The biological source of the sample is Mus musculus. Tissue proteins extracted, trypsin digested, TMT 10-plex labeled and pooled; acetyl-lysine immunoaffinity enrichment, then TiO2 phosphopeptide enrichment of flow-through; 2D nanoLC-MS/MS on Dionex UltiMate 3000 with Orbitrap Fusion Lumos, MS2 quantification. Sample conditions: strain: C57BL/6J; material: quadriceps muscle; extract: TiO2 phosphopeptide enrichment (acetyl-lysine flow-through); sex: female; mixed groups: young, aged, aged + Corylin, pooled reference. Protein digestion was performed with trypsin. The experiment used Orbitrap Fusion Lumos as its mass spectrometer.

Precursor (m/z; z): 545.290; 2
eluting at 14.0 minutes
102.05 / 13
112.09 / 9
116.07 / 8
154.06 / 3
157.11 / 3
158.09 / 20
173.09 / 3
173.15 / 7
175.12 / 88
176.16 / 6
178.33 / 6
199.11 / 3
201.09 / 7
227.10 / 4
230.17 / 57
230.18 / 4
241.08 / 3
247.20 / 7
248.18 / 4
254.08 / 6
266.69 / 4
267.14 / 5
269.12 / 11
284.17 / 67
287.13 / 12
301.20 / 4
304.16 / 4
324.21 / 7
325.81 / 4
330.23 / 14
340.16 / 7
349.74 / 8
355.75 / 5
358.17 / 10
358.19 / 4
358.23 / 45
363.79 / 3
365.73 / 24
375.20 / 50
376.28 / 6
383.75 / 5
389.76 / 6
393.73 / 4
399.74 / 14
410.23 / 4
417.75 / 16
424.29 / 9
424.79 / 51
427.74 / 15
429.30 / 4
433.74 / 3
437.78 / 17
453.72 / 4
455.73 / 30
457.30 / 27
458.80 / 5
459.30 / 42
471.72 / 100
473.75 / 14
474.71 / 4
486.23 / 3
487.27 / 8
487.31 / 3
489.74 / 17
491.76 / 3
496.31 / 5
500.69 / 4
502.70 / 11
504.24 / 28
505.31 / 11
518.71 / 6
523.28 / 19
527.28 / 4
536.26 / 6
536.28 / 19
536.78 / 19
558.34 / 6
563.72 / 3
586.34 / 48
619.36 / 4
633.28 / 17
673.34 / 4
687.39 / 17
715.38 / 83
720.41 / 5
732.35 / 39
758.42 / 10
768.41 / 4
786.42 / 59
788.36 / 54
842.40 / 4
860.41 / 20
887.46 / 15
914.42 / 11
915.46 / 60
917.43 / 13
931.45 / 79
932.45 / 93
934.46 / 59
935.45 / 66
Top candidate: [TMT6plex]-QVEEAER [0.99]
Mods: a TMT 6/10/11-plex tag on the N-terminus | Explained intensity: 42% | Backbone bonds with an ion: 6 of 6 | Species: Mus musculus | Neutral mass: 1088.565 Da | Order taken from the database: none
Annotated peaks: y1 175.12, y2 304.16, y3 375.20, y4 504.24, y5 633.28, y6 732.35, b1 358.23, b2 457.30, b3 586.34, b4 715.38, b5 786.42, b6 915.46, y1-H2O 157.11, y1-NH3 158.09, y2-NH3 287.13, y3-NH3 358.17, y4-H2O 486.23, b5-H2O 768.41, a1 330.23, a2 429.30, a3 558.34, a4 687.39, a5 758.42, a6 887.46, precursor-H2O++ 536.28, precursor-NH3++ 536.78, Imm-E 102.05, Imm-R-NH3 112.09, tag ion 230.17